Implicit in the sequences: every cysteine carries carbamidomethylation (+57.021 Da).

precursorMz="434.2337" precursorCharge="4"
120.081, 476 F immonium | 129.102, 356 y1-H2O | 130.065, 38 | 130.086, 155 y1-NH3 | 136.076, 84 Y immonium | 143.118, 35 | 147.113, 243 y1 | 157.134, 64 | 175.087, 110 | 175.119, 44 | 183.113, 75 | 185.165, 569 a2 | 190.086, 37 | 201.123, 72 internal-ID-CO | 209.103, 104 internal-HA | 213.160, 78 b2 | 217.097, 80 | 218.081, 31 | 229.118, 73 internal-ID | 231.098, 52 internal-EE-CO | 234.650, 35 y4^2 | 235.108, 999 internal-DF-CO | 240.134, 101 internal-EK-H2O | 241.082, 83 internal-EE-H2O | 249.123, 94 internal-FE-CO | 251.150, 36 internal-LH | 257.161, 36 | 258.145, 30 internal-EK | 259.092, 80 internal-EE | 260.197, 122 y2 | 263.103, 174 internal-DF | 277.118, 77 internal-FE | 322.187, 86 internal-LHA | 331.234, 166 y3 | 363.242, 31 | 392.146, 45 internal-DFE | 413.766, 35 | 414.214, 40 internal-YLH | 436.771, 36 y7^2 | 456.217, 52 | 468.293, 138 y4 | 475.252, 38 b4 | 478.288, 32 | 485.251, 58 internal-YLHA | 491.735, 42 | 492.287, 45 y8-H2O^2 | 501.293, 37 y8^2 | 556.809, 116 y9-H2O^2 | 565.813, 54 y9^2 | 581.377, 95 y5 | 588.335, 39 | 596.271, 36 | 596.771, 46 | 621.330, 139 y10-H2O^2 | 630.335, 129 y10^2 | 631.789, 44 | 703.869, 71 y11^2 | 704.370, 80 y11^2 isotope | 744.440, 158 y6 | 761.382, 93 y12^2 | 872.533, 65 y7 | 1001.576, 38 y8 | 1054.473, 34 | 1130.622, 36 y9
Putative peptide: VIDFEEEKYLHAIK (confidence 99%)
Elemental formula: C81H124N18O24
Calculated monoisotopic mass: 1732.9036 Da
Share of listed intensity explained: 86%
Precursor neutral mass: 1732.906 Da
Order taken from the database: V1-I2

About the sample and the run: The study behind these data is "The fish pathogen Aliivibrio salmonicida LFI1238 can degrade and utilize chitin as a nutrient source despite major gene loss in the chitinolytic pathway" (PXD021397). This one is from Aliivibrio salmonicida LFI1238. The sample: strain: LFI1238; medium: minimal medium with 1% beta-chitin as sole carbon source; time: mid-exponential phase. Digestion was done with trypsin. Which instrument and fragmentation? Q Exactive and HCD.